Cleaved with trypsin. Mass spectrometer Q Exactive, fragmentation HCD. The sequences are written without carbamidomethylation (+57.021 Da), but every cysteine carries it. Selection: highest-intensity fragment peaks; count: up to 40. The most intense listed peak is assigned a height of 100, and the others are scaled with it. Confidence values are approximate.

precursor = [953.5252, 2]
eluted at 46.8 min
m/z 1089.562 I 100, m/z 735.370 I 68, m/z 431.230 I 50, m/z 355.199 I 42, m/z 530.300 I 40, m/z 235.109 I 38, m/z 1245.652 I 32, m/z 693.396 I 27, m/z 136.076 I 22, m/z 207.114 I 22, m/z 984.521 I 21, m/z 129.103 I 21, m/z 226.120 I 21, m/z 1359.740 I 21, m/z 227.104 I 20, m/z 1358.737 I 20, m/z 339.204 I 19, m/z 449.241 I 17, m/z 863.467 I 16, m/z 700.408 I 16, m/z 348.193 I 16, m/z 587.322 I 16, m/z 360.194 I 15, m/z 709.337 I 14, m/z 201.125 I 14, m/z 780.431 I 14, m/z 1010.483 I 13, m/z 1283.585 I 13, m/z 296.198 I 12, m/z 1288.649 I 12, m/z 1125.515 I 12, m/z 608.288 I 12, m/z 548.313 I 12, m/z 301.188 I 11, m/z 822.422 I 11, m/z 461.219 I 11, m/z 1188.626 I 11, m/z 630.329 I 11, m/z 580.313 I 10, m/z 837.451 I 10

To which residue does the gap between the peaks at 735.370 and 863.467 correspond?
Gap 128.097: lysine (K), residue mass 128.095.

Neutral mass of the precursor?
1905.036 Da, i.e. (m/z − 1.00728) × 2.

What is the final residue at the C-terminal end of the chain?
The residue is serine (S).

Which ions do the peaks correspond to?
136.076 imm Y, 201.125 int(TV), 207.114 a2+, 226.120 int(PQ), 227.104 int(PE), 235.109 b2+, 339.204 int(PQI), 348.193 b3+, 355.199 int(PEK), 431.230 b4-H2O+, 449.241 b4+, 530.300 b5-H2O+, 548.313 b5+, 580.313 int(PEKPQ), 630.329 int(PQISGF), 693.396 int(PEKPQI), 700.408 b7-H2O+, 735.370 y7+, 863.467 y8+, 1089.562 y10+, 1188.626 y11+, 1245.652 y12+, 1358.737 y13+, 1359.740 y13+ isotope

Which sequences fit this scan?
AYLTVLGVPEKPQISGFS (confidence 99%)